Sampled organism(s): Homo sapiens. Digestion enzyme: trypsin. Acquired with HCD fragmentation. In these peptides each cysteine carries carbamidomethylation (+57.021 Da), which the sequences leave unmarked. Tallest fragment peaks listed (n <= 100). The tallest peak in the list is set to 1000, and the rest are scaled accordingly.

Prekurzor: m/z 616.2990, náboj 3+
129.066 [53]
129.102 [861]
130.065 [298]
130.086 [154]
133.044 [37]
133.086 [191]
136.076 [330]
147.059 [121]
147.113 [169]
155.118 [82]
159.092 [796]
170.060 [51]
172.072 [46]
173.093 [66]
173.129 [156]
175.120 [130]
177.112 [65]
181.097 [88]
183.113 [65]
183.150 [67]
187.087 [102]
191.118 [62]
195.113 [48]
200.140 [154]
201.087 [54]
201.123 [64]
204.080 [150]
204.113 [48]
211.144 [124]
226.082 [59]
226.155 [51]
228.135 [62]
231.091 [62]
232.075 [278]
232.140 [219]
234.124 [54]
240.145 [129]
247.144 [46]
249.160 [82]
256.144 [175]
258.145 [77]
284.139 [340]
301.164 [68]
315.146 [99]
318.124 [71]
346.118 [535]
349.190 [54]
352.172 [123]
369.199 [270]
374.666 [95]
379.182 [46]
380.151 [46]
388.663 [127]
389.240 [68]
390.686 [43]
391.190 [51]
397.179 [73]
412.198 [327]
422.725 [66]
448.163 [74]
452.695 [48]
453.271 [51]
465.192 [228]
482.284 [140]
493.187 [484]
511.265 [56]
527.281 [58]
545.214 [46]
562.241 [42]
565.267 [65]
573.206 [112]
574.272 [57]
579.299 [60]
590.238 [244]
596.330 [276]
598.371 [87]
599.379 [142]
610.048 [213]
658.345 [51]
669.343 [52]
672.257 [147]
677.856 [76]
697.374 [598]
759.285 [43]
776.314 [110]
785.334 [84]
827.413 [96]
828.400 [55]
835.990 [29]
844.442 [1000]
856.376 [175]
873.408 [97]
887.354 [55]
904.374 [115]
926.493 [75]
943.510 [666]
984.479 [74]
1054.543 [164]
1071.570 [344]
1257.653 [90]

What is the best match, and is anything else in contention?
{"(+43.01)-MGNFPWQVFTNIHGR": "almost certain, 99%"}

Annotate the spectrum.
ion	m/z
y7	844.44
Imm-W	159.09
y8	943.51
y6	697.37
b3	346.12
b4	493.19
y9	1071.57
int(PW)	284.14
int(PWQ)	412.20
b2	232.08
y5	596.33
y3	369.20
b5	590.24
a4	465.19
y2	232.14
int(PW-CO)	256.14
y9-NH3	1054.54
int(QV-CO)	200.14
a2	204.08
y4	482.28
y1	175.12
y3-NH3	352.17
a1	147.06
b7	904.37
b6	776.31
int(WQ)	315.15
y7-NH3	827.41
y10	1257.65
y11(2+)	677.86
y8-NH3	926.49
a3	318.12
y7(2+)	422.73
int(QV)	228.14
y5-NH3	579.30
y9-H2O(2+)	527.28
int(PWQV)	511.27
b7-NH3	887.35
y14-NH3(2+)	828.40
y6(2+)	349.19
y11-NH3(2+)	669.34
int(GN)	172.07
int(VF)	247.14
b6-NH3	759.29
a5	562.24

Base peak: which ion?
The ion y7 accounts for m/z 844.442: the last 7 residues (FTNIHGR), charge 1+.